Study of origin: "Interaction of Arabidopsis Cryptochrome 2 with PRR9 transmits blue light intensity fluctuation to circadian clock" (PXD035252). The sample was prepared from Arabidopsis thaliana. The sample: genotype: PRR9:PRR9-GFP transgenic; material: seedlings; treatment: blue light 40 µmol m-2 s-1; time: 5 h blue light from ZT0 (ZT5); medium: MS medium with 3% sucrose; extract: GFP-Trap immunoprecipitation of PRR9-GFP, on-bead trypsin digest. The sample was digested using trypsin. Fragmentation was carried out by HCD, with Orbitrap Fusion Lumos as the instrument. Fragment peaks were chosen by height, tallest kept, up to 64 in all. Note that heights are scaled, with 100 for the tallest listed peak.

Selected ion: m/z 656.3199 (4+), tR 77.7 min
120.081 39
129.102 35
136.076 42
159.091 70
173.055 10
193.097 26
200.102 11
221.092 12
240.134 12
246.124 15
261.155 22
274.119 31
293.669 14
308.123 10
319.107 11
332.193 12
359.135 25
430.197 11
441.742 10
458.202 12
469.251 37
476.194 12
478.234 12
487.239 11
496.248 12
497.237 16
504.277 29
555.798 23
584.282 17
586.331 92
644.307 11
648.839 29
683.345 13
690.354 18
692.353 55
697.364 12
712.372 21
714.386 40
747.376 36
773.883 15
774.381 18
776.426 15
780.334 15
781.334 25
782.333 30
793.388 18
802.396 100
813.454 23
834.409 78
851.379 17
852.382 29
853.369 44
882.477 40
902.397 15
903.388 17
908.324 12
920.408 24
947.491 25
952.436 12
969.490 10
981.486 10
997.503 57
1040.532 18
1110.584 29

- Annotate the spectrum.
  - 120.08: b2-18^2
- 129.10: y1-18
- 136.08: imm Y
- 159.09: imm W
- 173.06: int. DG
- 193.10: int. GY-28
- 221.09: int. GY
- 240.13: b2-17
- 246.12: int. SW-28
- 261.16: y2
- 274.12: int. SW
- 308.12: int. GYS
- 332.19: y3
- 441.74: y8^2
- 469.25: y4
- 496.25: b4-18
- 497.24: b4-17
- 555.80: y10^2
- 584.28: y5
- 644.31: b5-17
- 648.84: y11^2
- 683.35: y12-18^2
- 692.35: y12^2
- 712.37: y6
- 773.88: y13^2
- 774.38: y13^2 13C
- 793.39: y14-18^2
- 802.40: y14^2
- 882.48: y8
- 902.40: b8-18
- 903.39: b8-17
- 920.41: b8
- 997.50: y9
- 1110.58: y10

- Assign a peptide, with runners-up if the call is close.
  QKEQFSDGVGYSWIDGLKDHANK, confident